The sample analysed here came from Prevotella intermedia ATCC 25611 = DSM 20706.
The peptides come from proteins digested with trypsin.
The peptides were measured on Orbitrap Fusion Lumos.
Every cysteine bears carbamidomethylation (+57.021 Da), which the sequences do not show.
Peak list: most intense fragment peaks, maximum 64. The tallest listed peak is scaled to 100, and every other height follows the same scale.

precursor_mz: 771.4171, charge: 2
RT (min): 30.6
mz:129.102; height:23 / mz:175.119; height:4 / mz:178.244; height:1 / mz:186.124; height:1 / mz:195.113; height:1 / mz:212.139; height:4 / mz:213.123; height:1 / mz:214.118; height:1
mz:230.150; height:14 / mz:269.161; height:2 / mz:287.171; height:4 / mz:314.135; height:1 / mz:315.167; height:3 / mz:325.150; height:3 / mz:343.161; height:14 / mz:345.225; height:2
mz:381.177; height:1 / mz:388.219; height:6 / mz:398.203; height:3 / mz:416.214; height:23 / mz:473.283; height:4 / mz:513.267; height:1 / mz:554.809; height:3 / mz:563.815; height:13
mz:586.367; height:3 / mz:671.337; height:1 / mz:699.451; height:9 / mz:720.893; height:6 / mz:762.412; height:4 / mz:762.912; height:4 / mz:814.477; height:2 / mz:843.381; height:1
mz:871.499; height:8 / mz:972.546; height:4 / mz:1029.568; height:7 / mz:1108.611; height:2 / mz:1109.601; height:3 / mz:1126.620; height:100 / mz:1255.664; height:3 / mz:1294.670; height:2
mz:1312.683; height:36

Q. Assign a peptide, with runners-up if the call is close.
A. TKGEPGTGDIIQAVR
Estimated confidence: high, 99%

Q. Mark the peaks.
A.
* 175.119 = y1
* 345.225 = y3
* 473.283 = y4
* 586.367 = y5
* 699.451 = y6
* 814.477 = y7
* 871.499 = y8
* 972.546 = y9
* 1029.568 = y10
* 1126.620 = y11
* 563.815 = y11(2+)
* 1255.664 = y12
* 1312.683 = y13
* 720.893 = y14(2+)
* 230.150 = b2
* 287.171 = b3
* 416.214 = b4
* 513.267 = b5
* 671.337 = b7
* 843.381 = b9
* 1108.611 = y11-18
* 1109.601 = y11-17
* 554.809 = y11-18(2+)
* 1294.670 = y13-18
* 212.139 = b2-18
* 213.123 = b2-17
* 269.161 = b3-18
* 398.203 = b4-18
* 388.219 = a4
* 762.412 = p-18(2+)
* 186.124 = KG internal
* 315.167 = KGE internal
* 762.912 = p-18(2+) 13C